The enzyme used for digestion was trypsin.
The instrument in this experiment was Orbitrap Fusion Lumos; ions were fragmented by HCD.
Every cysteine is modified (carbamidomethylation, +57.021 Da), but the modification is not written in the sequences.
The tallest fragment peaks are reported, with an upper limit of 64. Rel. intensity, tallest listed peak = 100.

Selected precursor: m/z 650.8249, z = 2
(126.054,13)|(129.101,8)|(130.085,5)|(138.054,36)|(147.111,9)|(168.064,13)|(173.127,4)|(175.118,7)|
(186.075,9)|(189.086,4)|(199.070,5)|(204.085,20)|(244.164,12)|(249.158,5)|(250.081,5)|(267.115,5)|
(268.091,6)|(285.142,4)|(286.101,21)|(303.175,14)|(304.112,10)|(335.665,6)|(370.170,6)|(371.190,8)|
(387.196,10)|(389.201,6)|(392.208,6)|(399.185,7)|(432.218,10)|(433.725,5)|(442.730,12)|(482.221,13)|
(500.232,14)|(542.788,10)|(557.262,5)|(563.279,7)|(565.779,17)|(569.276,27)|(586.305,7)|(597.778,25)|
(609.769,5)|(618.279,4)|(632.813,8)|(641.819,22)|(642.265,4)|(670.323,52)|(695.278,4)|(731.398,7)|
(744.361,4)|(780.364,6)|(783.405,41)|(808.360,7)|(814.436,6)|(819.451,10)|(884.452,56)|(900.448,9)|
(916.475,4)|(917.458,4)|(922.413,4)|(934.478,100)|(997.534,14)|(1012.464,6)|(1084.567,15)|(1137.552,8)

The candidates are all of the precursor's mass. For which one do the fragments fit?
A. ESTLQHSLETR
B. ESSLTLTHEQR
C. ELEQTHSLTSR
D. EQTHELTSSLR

The answer is B, ESSLTLTHEQR.

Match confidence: 99%
Peak labels:
- 175.118: y1
- 303.175: y2
- 432.218: y3
- 569.276: y4
- 670.323: y5
- 335.665: y5²⁺
- 783.405: y6
- 392.208: y6²⁺
- 884.452: y7
- 442.730: y7²⁺
- 997.534: y8
- 1084.567: y9
- 542.788: y9²⁺
- 586.305: y10²⁺
- 304.112: b3
- 433.725: y7-H2O²⁺
- 199.070: b2-H2O
- 286.101: b3-H2O
- 399.185: b4-H2O
- 500.232: b5-H2O
- 189.086: a2
- 641.819: p-H2O²⁺
- 389.201: internal SSLT